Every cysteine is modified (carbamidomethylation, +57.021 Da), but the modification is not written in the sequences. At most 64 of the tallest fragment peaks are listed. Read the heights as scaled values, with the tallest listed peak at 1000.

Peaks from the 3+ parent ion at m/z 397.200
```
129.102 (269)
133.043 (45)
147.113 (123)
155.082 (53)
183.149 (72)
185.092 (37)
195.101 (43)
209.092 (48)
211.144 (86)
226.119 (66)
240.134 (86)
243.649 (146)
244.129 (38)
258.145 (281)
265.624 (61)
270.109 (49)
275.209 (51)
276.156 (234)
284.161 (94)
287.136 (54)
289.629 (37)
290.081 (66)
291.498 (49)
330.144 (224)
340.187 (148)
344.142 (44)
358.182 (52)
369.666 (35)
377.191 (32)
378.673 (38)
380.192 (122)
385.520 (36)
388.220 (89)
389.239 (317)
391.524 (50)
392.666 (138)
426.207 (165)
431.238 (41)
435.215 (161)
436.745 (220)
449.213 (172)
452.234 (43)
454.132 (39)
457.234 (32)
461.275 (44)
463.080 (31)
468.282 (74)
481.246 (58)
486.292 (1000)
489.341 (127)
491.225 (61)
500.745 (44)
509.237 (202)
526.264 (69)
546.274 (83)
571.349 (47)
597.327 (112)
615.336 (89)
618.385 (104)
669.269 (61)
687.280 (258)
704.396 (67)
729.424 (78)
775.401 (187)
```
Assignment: (carb)-KDKCEPLEK - fairly high
Mods: carbamylation on the N-terminus
Share of listed intensity explained: 56%
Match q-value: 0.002
Annotation:
```
129.102 (269) y1-H2O
133.043 (45) immonium C(cam)
147.113 (123) y1
155.082 (53) ?
183.149 (72) int. PL-CO
185.092 (37) ?
195.101 (43) ?
209.092 (48) ?
211.144 (86) int. PL
226.119 (66) ?
240.134 (86) ?
243.649 (146) y4(2+)
244.129 (38) int. DK
258.145 (281) y2-H2O
265.624 (61) ?
270.109 (49) b2-NH3
275.209 (51) ?
276.156 (234) y2
284.161 (94) ?
287.136 (54) b2
289.629 (37) ?
290.081 (66) int. CE
291.498 (49) ?
330.144 (224) ?
340.187 (148) int. EPL
344.142 (44) b5-NH3(2+)
358.182 (52) ?
369.666 (35) ?
377.191 (32) ?
378.673 (38) ?
380.192 (122) ?
385.520 (36) ?
388.220 (89) ?
389.239 (317) y3
391.524 (50) precursor-NH3(3+)
392.666 (138) b6-NH3(2+)
426.207 (165) ?
431.238 (41) ?
435.215 (161) ?
436.745 (220) ?
449.213 (172) b7-NH3(2+)
452.234 (43) y7(2+)
454.132 (39) ?
457.234 (32) ?
461.275 (44) ?
463.080 (31) ?
468.282 (74) y4-H2O
481.246 (58) ?
486.292 (1000) y4
489.341 (127) ?
491.225 (61) ?
500.745 (44) y8-H2O(2+)
509.237 (202) ?
526.264 (69) ?
546.274 (83) ?
571.349 (47) ?
597.327 (112) y5-H2O
615.336 (89) y5
618.385 (104) ?
669.269 (61) ?
687.280 (258) b5-NH3
704.396 (67) ?
729.424 (78) ?
775.401 (187) ?
```

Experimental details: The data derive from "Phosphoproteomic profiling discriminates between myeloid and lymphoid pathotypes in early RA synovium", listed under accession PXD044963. Material from Homo sapiens was analysed. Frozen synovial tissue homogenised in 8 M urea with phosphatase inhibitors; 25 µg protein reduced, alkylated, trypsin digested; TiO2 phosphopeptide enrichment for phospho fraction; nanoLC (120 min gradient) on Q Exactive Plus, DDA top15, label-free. Digested with trypsin.